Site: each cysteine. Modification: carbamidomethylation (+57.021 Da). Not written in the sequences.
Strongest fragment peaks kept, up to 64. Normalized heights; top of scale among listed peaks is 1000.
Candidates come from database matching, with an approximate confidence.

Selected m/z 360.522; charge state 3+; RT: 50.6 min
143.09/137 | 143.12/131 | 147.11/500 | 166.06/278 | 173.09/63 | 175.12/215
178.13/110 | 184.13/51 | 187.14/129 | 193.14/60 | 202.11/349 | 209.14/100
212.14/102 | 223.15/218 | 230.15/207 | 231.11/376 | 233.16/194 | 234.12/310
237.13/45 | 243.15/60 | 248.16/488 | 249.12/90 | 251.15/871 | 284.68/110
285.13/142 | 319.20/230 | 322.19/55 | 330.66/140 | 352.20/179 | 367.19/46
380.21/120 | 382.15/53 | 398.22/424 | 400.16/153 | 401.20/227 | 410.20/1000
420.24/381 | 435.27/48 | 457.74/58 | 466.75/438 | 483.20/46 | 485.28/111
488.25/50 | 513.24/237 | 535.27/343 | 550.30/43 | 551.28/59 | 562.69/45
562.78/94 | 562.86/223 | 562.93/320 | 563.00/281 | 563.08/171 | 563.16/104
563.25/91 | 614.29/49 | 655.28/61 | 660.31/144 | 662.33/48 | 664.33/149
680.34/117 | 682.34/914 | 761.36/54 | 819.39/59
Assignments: 147.11 -> y1, 248.16 -> y2, 319.20 -> y3, 420.24 -> y4, 535.27 -> y5, 682.34 -> y6, 819.39 -> y7, 410.20 -> y7++, 466.75 -> y8++, 398.22 -> b3, 660.31 -> b5, 330.66 -> b5++, 761.36 -> b6, 230.15 -> y2-H2O, 664.33 -> y6-H2O, 401.20 -> y7-H2O++, 457.74 -> y8-H2O++, 243.15 -> b2-H2O, 380.21 -> b3-H2O, 233.16 -> a2, 173.09 -> int TA, 223.15 -> int LH-CO, 251.15 -> int LH, 285.13 -> int HF, 400.16 -> int HFD, 513.24 -> int LHFD
First choice: FLHFDTATK, 0.99
Mods: none
Formula: C51H74N12O14
Explained intensity: 62%
Bond coverage: 8 of 8
Source protein: Nuclear pore complex protein Nup205 (NUP205, Q92621)
Stretches of unproven order: none

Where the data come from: Taxon: Homo sapiens. Sample conditions: strain: NB4; material: cells; medium: RPMI-1640; method: label-free nanoLC-MS/MS, Q Exactive, Top10 HCD. Fragmentation by HCD.